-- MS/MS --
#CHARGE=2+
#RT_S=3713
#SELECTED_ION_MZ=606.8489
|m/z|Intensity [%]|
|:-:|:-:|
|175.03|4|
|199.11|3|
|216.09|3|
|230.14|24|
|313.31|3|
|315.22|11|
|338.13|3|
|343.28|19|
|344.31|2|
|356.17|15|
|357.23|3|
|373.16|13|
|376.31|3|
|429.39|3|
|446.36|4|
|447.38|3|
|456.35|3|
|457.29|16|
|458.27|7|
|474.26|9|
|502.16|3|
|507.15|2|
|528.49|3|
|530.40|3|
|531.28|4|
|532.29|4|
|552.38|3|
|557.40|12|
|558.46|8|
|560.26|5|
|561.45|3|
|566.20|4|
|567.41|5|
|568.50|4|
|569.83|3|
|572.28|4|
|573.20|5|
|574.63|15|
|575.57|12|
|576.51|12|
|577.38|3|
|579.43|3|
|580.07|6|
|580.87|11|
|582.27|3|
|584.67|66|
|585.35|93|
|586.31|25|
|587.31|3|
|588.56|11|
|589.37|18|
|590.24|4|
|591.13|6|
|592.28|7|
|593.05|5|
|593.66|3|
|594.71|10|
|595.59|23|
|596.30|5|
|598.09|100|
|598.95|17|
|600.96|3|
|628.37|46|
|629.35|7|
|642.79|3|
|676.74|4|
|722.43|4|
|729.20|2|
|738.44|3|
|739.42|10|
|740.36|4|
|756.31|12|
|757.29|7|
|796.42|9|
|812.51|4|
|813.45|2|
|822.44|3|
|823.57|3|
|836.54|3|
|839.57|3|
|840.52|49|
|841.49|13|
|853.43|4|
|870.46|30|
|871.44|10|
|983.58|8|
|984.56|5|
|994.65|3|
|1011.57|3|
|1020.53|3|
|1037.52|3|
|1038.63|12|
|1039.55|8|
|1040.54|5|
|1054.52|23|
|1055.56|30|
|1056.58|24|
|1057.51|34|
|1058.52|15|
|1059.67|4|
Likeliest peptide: [TMT6plex]-LNQPGTPTR, probability 99%
Molecular formula: C49[13C]4H90N15[15N]O16
Precursor error: +0.6 ppm
Bonds covered: 7 of 8
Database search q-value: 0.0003
From protein: Dual specificity mitogen-activated protein kinase kinase 2 (MAP2K2, P36507)
Annotated peaks: precursor-18(2+) at 598.09, b3 at 585.35, b6 at 840.52, y6 at 628.37, y8 at 870.46, b3 isotope at 586.31, b1 at 343.28, b2 at 457.29, y3-17 at 356.17, y3 at 373.16, b6 isotope at 841.49, y7 at 756.31, a3 at 557.40, b8 at 1038.63, a1 at 315.22, b5 at 739.42, y8 isotope at 871.44, y4 at 474.26, b8 isotope at 1039.55, y7 isotope at 757.29, y6 isotope at 629.35, b3-18 at 567.41, y8-17 at 853.43, a6 at 812.51, y1 at 175.03, b5 isotope at 740.36, y5 at 531.28, b5-17 at 722.43, b8-18 at 1020.53, y7-18 at 738.44, y4-18 at 456.35, b6-18 at 822.44, a2 at 429.39, y3-17 isotope at 357.23

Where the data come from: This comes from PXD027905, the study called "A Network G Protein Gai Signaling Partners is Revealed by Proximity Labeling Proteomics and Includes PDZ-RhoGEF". Organism: Homo sapiens. The sample was digested using trypsin. The peptide ions were fragmented by CID; the mass spectrometer was Orbitrap Fusion. Fragment masses are of low resolution, good to about 0.5 m/z.